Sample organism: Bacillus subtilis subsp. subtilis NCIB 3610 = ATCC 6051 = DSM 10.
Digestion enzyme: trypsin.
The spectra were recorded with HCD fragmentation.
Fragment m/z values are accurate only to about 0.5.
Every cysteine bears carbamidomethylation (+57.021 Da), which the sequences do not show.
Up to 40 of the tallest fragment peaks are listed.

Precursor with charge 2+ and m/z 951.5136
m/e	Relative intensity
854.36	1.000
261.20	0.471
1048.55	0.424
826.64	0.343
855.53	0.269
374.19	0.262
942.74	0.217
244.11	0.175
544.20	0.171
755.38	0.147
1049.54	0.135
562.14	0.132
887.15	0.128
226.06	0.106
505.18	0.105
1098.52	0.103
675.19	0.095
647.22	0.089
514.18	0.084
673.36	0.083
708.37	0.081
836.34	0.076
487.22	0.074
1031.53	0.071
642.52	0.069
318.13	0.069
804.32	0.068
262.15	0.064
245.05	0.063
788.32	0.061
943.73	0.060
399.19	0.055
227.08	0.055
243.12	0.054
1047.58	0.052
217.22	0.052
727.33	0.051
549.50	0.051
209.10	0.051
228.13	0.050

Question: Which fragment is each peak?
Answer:
261.20	y2 +NK
374.19	y3 +L
487.22	y4 +L
544.20	y5 +G
673.36	y6 +E
804.32	y7 +M
1048.55	y9 +PF
887.15	y15++
399.19	b3 +ELR
514.18	b4 +D
755.38	b6 +QL
854.36	b7 +V
1098.52	b9 +PF
708.37	b12++ +MEG
244.11	y2-NH3
1031.53	y9-NH3
226.06	b2-NH3
836.34	b7-H2O
727.33	a6
942.74	prec-H2O++
855.53	b7 isotope
1049.54	y9 isotope

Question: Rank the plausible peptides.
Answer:
1. ELRDQLVPFMEGLLNK	99%

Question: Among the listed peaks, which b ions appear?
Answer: b3, b4, b6, b7, b9 and b12.

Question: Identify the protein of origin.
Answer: UTP--glucose-1-phosphate uridylyltransferase (gtaB, Q05852), residues 274 to 289 (not unique: other genes encoding it, 1).

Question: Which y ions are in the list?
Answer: y2, y3, y4, y5, y6, y7, y9 and y15.

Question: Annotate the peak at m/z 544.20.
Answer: The peak at m/z 544.20 is assigned to y5, which represents the last 5 residues (GLLNK), charge 1+.